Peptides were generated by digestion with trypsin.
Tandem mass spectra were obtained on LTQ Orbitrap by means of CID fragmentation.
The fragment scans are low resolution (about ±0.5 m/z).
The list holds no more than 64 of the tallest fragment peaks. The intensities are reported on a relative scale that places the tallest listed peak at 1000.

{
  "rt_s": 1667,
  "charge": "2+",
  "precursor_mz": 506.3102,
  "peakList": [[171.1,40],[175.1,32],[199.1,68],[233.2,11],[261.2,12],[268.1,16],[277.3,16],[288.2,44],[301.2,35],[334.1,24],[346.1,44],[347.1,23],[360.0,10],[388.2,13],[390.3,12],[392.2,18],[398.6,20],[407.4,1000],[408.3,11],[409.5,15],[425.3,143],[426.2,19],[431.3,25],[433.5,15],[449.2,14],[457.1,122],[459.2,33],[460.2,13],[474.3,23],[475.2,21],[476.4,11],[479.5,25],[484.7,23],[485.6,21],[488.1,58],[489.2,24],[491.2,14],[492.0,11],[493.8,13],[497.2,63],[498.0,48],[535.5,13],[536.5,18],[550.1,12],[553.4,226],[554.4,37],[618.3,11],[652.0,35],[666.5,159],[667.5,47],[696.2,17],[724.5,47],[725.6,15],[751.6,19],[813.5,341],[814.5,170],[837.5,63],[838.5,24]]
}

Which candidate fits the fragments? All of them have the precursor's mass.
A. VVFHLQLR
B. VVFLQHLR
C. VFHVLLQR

B
b and y ions that find a matching peak: 11 for A, 15 for B and 3 for C.

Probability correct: 0.99
Fragment matches:
- y6^2, 407.4
- y6, 813.5
- y4, 553.4
- y6 iso1, 814.5
- y5, 666.5
- y3, 425.3
- y7^2, 457.1
- b2, 199.1
- b7, 837.5
- y5 iso1, 667.5
- b6, 724.5
- y2, 288.2
- a2, 171.1
- y4 iso1, 554.4
- b4, 459.2
- y1, 175.1
- a4, 431.3
- b7 iso1, 838.5
- y3 iso1, 426.2
- b6 iso1, 725.6
- b4 iso1, 460.2